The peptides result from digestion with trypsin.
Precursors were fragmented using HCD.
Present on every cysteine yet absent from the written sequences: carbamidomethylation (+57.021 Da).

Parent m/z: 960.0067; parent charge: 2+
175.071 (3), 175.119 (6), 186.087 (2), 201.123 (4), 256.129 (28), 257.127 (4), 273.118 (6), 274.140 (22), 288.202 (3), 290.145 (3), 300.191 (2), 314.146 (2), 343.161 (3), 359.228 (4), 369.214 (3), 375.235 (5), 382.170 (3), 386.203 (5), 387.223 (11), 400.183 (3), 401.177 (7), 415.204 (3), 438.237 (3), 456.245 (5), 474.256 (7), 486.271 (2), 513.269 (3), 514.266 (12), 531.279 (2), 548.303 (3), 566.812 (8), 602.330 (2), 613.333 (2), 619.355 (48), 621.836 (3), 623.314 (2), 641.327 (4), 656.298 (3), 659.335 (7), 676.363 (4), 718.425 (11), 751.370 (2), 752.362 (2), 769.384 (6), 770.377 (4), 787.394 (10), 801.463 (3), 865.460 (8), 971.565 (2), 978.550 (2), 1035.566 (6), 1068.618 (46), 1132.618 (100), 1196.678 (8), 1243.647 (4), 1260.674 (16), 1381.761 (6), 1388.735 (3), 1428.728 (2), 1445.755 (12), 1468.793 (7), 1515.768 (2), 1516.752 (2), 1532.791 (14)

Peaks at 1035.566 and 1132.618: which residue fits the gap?
Peak-to-peak difference 97.052; matches proline (P), residue mass 97.053.

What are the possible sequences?
SSVLSGQQPGLM[Oxidation]VPFSLR, 99%

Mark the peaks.
175.071: b2+, 175.119: y1+, 186.087: int GQ, 201.123: int LS, 256.129: b3-H2O+, 273.118: int SGQ, 274.140: b3+, 288.202: y2+, 300.191: int SVL, 314.146: int GQQ, 359.228: a4+, 369.214: b4-H2O+, 375.235: y3+, 386.203: int LSGQ, 387.223: b4+, 401.177: int SGQQ, 415.204: int PGLM[Oxidation], 456.245: b5-H2O+, 474.256: b5+, 513.269: b6-H2O+, 514.266: int PGLM[Oxidation]V, 531.279: b6+, 566.812: y10++, 602.330: y5-NH3+, 619.355: y5+, 621.836: y11-H2O++, 641.327: b7-H2O+, 659.335: b7+, 718.425: y6+, 769.384: b8-H2O+, 787.394: b8+, 801.463: y7-CH4SO+, 865.460: y7+, 971.565: y9-CH4SO+, 978.550: y8+, 1035.566: y9+, 1068.618: y10-CH4SO+, 1132.618: y10+, 1196.678: y11-CH4SO+, 1243.647: y11-NH3+, 1260.674: y11+, 1381.761: y13-CH4SO+, 1388.735: y12+, 1428.728: y13-NH3+, 1445.755: y13+, 1468.793: y14-CH4SO+, 1515.768: y14-NH3+, 1532.791: y14+

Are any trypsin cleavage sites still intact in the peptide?
Zero.

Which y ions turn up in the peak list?
y1, y2, y3, y5, y6, y7, y8, y9, y10, y11, y12, y13 and y14.